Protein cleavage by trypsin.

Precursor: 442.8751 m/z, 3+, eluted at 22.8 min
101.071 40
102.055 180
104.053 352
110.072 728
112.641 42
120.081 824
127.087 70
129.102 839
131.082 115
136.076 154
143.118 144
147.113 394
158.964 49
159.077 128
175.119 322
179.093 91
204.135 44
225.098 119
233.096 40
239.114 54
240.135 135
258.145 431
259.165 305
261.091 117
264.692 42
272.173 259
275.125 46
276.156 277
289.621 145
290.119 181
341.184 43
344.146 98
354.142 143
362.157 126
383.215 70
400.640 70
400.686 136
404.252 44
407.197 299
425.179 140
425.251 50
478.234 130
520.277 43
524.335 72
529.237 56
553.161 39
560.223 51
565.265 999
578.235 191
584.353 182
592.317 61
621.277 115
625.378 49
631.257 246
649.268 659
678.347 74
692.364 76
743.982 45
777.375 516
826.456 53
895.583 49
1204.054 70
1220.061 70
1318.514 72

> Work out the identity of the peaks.
102.055 [immonium E], 104.053 [immonium M], 110.072 [immonium H], 129.102 [y1-H2O], 131.082 [internal SA-CO], 147.113 [y1], 159.077 [internal SA], 225.098 [b2], 233.096 [internal ME-CO], 239.114 [internal HT], 258.145 [y2-H2O], 261.091 [internal ME], 275.125 [internal HH], 276.156 [y2], 289.621 [b5++], 290.119 [internal SAM], 344.146 [b3-H2O], 354.142 [internal HTD], 362.157 [b3], 407.197 [y3], 425.179 [internal HTDA], 478.234 [y4], 560.223 [b5-H2O], 565.265 [y5], 578.235 [b5], 621.277 [a6], 631.257 [b6-H2O], 649.268 [b6], 678.347 [y6]

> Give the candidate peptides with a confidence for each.
SHHTDAISAMEK (99%)

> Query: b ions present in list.
b2, b3, b5 and b6.

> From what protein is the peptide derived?
1-acylglycerol-3-phosphate O-acyltransferase (A0A3Q0KB97), residues 142 to 153.